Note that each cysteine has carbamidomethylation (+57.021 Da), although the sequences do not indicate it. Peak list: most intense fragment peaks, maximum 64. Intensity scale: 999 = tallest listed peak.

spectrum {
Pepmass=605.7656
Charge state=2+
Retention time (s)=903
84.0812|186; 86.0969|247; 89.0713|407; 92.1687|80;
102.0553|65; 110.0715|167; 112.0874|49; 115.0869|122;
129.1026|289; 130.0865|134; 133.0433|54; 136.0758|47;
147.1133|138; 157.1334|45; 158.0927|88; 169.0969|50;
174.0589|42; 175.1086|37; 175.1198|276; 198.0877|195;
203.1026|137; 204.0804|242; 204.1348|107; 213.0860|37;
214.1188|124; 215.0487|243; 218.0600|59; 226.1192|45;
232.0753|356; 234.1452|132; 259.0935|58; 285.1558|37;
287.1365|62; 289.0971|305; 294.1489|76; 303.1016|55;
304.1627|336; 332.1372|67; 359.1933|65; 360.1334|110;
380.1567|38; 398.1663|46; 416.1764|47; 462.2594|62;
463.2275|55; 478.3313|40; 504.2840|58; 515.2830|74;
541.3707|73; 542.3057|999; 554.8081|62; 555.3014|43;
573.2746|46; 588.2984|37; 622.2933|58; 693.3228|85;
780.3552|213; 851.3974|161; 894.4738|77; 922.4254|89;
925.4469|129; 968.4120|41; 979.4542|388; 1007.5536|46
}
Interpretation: ACGAASACEVSK
Certainty: near certain, 99%
Calculated mass: 1209.5118 Da
Precursor mass error: +4.0 ppm
Explained intensity: 38%
Backbone bonds with an ion: 9 of 11
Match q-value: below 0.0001
Protein match: Rho GTPase-activating protein 21 (Arhgap21, Q6DFV3)
Taxon: Mus musculus
Measured neutral mass: 1209.517 Da
Order not fixed by the main ion series: A1-C2, E9-V10
Assigned peaks:
84.08 immonium K-NH3
102.06 immonium E
129.10 y(1)-H2O
130.09 y(1)-NH3
133.04 immonium C(cam)
147.11 y(1)
204.08 a(2)
232.08 b(2)
234.15 y(2)
287.14 GAAS internal
289.10 b(3)
332.14 a(4)
360.13 b(4)
462.26 y(4)
622.29 y(5)
693.32 y(6)
780.36 y(7)
851.40 y(8)
922.43 y(9)
979.45 y(10)

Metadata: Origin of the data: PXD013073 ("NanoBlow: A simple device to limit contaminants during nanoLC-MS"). This sample is of Mus musculus origin. The protease here was trypsin. The fragmentation method was HCD, and the measurements were made on Q Exactive.